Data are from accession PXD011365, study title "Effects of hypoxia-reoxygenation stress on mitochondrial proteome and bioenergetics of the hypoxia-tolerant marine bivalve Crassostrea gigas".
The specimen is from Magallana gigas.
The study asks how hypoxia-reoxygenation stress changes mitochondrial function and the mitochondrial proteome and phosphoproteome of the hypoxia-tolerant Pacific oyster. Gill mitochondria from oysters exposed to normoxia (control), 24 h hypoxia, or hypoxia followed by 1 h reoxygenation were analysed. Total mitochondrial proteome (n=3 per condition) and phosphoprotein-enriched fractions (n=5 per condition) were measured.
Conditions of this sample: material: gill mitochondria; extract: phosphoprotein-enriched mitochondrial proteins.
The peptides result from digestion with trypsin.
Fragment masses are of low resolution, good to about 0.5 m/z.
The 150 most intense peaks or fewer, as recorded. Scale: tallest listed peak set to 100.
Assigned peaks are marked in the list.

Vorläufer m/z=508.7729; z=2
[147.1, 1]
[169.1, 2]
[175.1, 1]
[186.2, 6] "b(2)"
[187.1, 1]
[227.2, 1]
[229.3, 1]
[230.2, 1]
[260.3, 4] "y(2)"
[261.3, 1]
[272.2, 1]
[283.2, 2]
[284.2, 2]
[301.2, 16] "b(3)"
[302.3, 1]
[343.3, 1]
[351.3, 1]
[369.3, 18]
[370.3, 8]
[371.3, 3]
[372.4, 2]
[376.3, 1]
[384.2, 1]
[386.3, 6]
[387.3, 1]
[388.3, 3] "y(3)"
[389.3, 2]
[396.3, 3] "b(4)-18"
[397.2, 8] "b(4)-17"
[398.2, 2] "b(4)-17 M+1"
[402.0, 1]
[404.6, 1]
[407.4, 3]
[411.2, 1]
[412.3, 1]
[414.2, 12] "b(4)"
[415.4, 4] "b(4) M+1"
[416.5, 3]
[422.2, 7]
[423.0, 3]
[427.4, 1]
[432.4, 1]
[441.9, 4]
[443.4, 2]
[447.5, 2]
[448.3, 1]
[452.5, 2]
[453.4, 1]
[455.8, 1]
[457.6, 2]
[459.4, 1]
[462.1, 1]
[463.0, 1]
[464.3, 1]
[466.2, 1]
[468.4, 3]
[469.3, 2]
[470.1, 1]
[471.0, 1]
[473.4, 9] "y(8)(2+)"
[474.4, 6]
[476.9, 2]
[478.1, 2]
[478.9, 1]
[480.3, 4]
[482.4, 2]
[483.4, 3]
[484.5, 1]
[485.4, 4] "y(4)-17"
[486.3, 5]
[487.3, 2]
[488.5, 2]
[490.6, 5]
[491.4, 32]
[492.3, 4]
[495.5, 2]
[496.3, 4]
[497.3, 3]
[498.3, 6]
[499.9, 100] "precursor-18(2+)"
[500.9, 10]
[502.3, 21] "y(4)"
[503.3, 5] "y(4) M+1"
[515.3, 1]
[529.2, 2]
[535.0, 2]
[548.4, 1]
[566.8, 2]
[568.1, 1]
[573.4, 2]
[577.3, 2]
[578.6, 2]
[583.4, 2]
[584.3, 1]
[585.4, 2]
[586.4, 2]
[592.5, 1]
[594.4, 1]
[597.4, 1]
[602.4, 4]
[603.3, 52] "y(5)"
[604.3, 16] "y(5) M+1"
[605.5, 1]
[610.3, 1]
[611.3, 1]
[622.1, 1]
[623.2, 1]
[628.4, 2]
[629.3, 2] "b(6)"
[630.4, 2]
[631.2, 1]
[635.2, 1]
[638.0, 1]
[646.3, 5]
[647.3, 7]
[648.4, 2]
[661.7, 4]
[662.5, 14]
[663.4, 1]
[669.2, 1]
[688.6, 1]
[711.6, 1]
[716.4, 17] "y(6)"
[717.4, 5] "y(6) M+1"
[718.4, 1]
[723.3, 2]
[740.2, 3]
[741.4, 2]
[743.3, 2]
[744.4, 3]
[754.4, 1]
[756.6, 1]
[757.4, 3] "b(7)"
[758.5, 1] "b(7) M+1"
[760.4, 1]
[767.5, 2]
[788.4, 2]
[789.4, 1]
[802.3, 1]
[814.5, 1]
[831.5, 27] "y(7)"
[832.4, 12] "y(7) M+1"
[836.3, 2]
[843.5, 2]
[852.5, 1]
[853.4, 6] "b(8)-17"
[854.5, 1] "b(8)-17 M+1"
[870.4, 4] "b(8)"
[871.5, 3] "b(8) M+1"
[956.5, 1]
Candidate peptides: {"ANDLTNQLK": "confident"}
Modifications: none | Chemical formula: C42H73N13O16 | Theoretical neutral mass: 1015.5298 Da | Share of listed intensity explained: 53% | Bonds covered: 8 of 8 | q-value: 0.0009 | Measured neutral mass: 1015.531 Da | Order taken from the database: none